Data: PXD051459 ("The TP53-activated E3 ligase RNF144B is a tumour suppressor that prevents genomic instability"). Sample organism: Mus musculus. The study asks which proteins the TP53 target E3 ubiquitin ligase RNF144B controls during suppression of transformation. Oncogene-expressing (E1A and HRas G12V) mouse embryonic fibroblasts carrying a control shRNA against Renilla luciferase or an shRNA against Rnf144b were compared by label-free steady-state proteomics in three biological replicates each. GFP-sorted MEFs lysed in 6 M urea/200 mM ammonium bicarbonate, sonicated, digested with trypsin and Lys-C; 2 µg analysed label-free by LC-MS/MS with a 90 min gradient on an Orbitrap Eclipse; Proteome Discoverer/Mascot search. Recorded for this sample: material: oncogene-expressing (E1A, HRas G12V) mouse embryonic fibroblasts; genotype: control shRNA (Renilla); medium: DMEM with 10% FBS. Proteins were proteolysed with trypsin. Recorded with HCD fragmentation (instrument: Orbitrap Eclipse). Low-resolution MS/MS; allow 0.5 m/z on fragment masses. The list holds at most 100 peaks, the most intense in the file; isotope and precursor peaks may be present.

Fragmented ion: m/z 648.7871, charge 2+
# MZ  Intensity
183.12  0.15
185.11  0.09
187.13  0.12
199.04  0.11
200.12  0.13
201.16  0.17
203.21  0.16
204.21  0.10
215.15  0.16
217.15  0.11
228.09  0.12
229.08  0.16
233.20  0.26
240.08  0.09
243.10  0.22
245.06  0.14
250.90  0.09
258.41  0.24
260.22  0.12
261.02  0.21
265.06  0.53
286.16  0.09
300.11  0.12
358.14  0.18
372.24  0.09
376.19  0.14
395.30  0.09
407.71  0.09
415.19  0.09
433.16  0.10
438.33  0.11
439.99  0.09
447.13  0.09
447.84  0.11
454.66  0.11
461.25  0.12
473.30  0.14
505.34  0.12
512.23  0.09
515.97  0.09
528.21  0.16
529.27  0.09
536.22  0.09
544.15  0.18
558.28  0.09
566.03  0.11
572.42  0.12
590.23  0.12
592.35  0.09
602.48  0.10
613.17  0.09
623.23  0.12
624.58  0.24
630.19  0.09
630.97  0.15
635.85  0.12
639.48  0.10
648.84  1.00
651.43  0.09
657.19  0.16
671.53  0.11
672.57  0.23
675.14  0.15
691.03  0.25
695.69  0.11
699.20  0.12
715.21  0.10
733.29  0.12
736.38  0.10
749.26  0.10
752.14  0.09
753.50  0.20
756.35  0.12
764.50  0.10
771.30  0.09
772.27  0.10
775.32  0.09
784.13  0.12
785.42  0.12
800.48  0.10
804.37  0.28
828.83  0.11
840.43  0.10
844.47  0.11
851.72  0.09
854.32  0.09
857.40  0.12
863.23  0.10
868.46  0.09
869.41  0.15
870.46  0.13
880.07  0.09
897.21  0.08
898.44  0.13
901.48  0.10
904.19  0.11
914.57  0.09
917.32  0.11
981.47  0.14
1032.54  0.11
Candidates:
1. FLDELDAVEMD - 0.90
Modifications: none
Molecular formula: C56H85N11O22S
Calculated monoisotopic mass: 1295.5591 Da
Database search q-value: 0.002
Organism: Mus musculus
Stretches of unproven order: F1-L2, L5-D6, V8-E9, M10-D11
Ion assignments:
265.06	y(2)
804.37	b(7)
233.20	a(2)
243.10	b(2)-H2O
261.02	b(2)
358.14	b(3)-H2O
376.19	b(3)
505.34	b(4)
733.29	b(6)
1032.54	b(9)
715.21	b(6)-H2O